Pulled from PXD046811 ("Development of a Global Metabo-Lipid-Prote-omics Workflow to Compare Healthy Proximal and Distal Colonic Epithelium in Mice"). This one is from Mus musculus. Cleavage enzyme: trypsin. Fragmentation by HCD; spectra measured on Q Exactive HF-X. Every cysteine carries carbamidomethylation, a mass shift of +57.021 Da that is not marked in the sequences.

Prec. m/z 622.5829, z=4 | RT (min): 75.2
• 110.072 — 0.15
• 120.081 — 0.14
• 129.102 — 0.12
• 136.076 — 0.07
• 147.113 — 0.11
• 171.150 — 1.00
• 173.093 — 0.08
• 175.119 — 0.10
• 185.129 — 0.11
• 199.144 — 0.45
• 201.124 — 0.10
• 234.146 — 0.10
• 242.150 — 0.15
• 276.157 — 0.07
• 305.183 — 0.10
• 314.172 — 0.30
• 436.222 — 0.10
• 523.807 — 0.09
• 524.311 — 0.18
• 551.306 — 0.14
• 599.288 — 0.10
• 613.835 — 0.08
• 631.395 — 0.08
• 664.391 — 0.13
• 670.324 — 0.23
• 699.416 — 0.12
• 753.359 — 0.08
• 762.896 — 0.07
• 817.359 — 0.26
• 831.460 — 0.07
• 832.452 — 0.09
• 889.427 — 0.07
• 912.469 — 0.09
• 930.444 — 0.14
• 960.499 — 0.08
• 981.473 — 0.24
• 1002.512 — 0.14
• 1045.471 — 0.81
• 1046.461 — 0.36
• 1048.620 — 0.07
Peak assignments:
175.119 y1 +R
631.395 y5
762.896 y14²⁺
912.469 y17²⁺ +PTT
551.306 b5
276.157 b5²⁺
664.391 b6 +L
960.499 y18-NH3²⁺
110.072 H immonium
120.081 F immonium
First choice: RGHSLLPTTPEAHTDGSVPVFIR, probability 60%